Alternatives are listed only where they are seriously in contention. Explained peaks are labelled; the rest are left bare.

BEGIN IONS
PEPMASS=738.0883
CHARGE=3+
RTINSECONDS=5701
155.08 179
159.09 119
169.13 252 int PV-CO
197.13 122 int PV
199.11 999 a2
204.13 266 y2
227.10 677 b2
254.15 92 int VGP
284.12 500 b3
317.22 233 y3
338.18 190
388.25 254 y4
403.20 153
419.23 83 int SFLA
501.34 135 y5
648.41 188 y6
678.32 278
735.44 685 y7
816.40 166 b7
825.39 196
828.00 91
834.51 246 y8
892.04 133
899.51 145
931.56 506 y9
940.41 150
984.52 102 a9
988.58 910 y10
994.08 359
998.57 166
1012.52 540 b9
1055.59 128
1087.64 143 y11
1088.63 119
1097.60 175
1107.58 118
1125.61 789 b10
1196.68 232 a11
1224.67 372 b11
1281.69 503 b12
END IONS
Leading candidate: (+26.02)-EAGFQTRPVLVGPVSFLALGK
Match confidence: good, 90%
Calculated mass: 2211.2416 Da; Bond coverage: 14 of 20; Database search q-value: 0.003; Source protein: 5-methyltetrahydropteroyltriglutamate--homocysteine S-methyltransferase (SMACR_05345, A0A8S8ZWH3); Residues whose order the peaks leave open: E1-A2, F4-R7, P8-V9, G20-K21

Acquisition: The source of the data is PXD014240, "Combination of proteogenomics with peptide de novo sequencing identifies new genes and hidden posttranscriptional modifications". Organism(s): Sordaria macrospora. Experimental condition: strain: R19027 (wild type); genotype: wild type; genome: PRJNA391581; material: mycelium; time: 7 days; medium: BMM liquid medium; method: trypsin digestion, pH 8. Digestion was done with trypsin.